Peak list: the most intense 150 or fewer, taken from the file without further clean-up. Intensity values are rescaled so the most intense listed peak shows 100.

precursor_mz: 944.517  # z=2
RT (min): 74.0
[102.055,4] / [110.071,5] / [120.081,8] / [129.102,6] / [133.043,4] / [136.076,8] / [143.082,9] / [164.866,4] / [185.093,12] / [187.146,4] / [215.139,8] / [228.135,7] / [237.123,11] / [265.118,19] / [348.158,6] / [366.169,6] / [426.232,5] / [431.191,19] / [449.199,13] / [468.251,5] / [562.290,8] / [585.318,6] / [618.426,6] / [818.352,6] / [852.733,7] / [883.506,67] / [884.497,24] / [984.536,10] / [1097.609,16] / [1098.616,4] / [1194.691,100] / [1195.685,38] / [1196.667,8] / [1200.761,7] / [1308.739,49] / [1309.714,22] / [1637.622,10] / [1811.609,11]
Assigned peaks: {"1194.691": "y11+", "883.506": "y8+", "1308.739": "y12+", "1195.685": "y11+ isotope", "265.118": "b2+", "449.199": "b4-H2O+", "237.123": "a2+", "136.076": "imm. Y", "562.290": "b5-H2O+", "215.139": "int. TI", "228.135": "int. IN", "366.169": "b3+", "348.158": "b3-H2O+", "468.251": "int. PELGA", "187.146": "int. TI-CO", "102.055": "imm. E"}
Suggested sequence: TYTTINPLTPELGAQLR (probable)
Modified residues: none
Chemical formula: C84H138N22O27
Bonds covered: 5 of 16
Protein: Nidogen (Ndg, A1Z877)
Protein positions: 359-375
Taxon: Drosophila melanogaster
Order not fixed by the main ion series: T1-Y2, T4-I5, P7-T9, P10-R17

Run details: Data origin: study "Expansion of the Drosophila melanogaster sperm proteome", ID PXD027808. The sample material stems from Drosophila melanogaster. Sample conditions: strain: w1118; material: sperm from seminal vesicles; time: 7 days old; medium: cornmeal medium. The protease used was trypsin. MS used: Q Exactive.